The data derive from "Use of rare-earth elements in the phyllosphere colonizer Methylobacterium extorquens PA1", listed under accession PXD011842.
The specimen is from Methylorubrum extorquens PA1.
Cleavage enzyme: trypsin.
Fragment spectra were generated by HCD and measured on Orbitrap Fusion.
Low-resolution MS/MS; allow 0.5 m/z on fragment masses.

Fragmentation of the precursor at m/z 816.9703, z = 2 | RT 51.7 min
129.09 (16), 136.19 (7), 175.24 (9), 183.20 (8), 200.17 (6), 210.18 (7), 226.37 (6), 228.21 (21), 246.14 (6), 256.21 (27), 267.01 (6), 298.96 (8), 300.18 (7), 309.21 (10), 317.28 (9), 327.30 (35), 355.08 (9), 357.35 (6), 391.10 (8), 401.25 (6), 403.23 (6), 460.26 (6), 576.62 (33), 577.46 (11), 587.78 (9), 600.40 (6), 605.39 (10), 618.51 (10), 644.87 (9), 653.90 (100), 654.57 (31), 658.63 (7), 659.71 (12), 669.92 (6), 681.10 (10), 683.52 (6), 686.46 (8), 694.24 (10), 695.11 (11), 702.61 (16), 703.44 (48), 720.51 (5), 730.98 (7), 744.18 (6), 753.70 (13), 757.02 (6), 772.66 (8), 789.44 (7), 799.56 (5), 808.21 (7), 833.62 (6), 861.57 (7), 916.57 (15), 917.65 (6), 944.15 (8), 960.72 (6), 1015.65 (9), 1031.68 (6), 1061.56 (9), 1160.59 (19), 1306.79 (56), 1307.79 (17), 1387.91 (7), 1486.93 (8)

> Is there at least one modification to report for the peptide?
None to report.

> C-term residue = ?
The residue is lysine (K).

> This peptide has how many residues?
It contains 15 residues.

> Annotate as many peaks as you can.
246.14 → y2 +VK
317.28 → y3 +A
658.63 → y6 +VLE
916.57 → y8 +EE
1015.65 → y9 +V
576.62 → y10^2 +H
605.39 → y11^2 +G
1306.79 → y12 +P
653.90 → y12^2
703.44 → y13^2 +V
228.21 → b2 +VK
327.30 → b3 +V
618.51 → b6 +PGH
1486.93 → b14
129.09 → y1-H2O
644.87 → y12-H2O^2
210.18 → b2-H2O
309.21 → b3-H2O
600.40 → b6-H2O
200.17 → a2
808.21 → p-H2O^2
917.65 → y8+i
1307.79 → y12+i

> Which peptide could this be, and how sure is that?
VKVPGHVEEVLEAVK [99%]

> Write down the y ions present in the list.
y2, y3, y6, y8, y9, y10, y11, y12 and y13.